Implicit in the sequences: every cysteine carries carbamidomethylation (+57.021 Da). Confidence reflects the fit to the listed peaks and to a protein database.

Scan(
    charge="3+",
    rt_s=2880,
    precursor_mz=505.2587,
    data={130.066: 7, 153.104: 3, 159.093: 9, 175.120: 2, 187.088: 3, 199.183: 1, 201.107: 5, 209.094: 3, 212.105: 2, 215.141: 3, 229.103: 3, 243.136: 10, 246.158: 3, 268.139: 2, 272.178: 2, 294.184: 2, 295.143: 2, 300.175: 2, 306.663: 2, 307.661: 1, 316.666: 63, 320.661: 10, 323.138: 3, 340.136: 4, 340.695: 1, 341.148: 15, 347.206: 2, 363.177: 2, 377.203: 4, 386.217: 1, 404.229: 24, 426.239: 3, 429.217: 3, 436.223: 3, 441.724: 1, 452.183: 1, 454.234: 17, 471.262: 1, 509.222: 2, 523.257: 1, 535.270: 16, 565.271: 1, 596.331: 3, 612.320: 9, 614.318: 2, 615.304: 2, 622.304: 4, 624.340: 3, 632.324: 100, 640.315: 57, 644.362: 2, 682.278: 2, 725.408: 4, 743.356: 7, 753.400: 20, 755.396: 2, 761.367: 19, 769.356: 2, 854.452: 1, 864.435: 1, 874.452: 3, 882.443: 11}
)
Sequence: PGGELWIEPMGTAR (prob. 99%)
Elemental formula: C67H104N18O20S
Calculated monoisotopic mass: 1512.7395 Da
Mass error: +9.7 ppm
Matched intensity: 87%
Source protein: Transmembrane protein C16orf54 (C16orf54, Q6UWD8)
Position in protein: 76-89
Taxon: Homo sapiens
Identified fragments: {"immonium W": 159.093, "y1": 175.120, "int(PM-CO)": 201.107, "b3": 212.105, "int(EL-CO)": 215.141, "int(PM)": 229.103, "int(EL)": 243.136, "y2": 246.158, "y5 2+": 268.139, "int(LW-CO)": 272.178, "int(LW)": 300.175, "y6-H2O 2+": 307.661, "y6 2+": 316.666, "b4-H2O": 323.138, "b4": 341.148, "y3": 347.206, "y4-H2O": 386.217, "y4": 404.229, "a5": 426.239, "y8-NH3 2+": 429.217, "b5-H2O": 436.223, "b5": 454.234, "y5": 535.270, "a6": 612.320, "y6-H2O": 614.318, "y6-NH3": 615.304, "b6-H2O": 622.304, "y6": 632.324, "b6": 640.315, "a7": 725.408, "y7-H2O": 743.356, "b7": 753.400, "y7": 761.367, "a8": 854.452, "b8-H2O": 864.435, "y8": 874.452, "b8": 882.443}

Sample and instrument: Origin (species): Homo sapiens. enzyme=trypsin. The technique used to fragment the peptides was HCD.